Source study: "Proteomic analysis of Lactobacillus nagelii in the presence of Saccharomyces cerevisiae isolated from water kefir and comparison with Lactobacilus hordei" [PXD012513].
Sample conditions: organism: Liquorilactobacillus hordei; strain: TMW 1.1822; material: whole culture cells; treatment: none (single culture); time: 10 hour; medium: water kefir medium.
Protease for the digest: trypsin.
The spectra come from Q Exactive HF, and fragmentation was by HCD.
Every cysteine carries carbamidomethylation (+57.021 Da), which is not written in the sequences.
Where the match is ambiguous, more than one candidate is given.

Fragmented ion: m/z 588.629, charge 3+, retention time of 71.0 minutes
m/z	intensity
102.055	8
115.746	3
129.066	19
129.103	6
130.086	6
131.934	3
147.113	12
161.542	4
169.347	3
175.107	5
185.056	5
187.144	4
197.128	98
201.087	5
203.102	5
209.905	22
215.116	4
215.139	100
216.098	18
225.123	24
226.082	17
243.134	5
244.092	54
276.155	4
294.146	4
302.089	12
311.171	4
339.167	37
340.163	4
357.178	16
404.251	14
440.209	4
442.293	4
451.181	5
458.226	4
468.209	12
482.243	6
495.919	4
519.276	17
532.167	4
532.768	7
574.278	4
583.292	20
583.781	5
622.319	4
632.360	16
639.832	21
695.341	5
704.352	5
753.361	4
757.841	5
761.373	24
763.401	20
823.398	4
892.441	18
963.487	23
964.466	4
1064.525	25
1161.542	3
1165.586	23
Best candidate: EINELTTAEMLDKEK (confidence 0.99)
Modified residues: none
Formula: C74H126N18O29S
Calculated mass: 1762.8659 Da
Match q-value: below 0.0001
Neutral mass: 1762.865 Da
Order taken from the database: E1-I2
Annotated peaks: 102.055 [a1]; 129.103 [y1-H2O]; 130.086 [y1-NH3]; 147.113 [y1]; 175.107 [internal TT-CO]; 201.087 [internal AE]; 203.102 [internal TT]; 215.139 [a2]; 216.098 [internal NE-CO]; 225.123 [b2-H2O]; 226.082 [internal NE-H2O]; 243.134 [b2]; 244.092 [internal NE]; 276.155 [y2]; 339.167 [b3-H2O]; 357.178 [b3]; 404.251 [y3]; 458.226 [internal NELT]; 468.209 [b4-H2O]; 482.243 [y8^2+]; 519.276 [y4]; 532.768 [y9^2+]; 574.278 [y10-H2O^2+]; 583.292 [y10^2+]; 632.360 [y5]; 639.832 [y11^2+]; 695.341 [y12-H2O^2+]; 704.352 [y12^2+]; 761.373 [y13^2+]; 763.401 [y6]; 892.441 [y7]; 963.487 [y8]; 1064.525 [y9]; 1165.586 [y10]